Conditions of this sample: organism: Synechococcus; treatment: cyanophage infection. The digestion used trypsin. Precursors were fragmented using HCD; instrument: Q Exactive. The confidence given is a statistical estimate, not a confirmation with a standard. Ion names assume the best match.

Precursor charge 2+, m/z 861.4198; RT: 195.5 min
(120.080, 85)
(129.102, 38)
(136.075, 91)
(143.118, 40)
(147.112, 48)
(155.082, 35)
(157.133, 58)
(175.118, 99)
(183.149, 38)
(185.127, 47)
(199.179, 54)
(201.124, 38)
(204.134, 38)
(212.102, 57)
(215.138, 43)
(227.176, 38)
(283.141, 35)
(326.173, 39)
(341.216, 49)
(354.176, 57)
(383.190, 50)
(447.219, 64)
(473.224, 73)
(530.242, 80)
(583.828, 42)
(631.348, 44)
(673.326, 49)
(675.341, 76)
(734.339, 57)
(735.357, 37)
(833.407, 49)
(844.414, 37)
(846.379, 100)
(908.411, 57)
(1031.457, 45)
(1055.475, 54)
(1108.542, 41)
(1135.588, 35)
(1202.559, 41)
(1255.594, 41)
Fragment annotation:
  147.112 y1 +K
  204.134 y2 +G
  447.219 y5 +AGD
  1108.542 y11
  1255.594 y12 +M[Oxidation]
  212.102 b2 +NP
  283.141 b3 +A
  354.176 b4 +A
  129.102 y1-H2O
  675.341 y7-H2O
  120.080 immonium F
Best hit: NPAALM[Oxidation]AASWFVAGDGK (near certain)
Chemical formula: C77H116N20O23S
Theoretical neutral mass: 1720.8243 Da
Matched intensity: 28%
Cleavages seen: 8 of 16
Observed mass: 1720.825 Da
Stretches of unproven order: N1-P2, A7-V12, A13-D15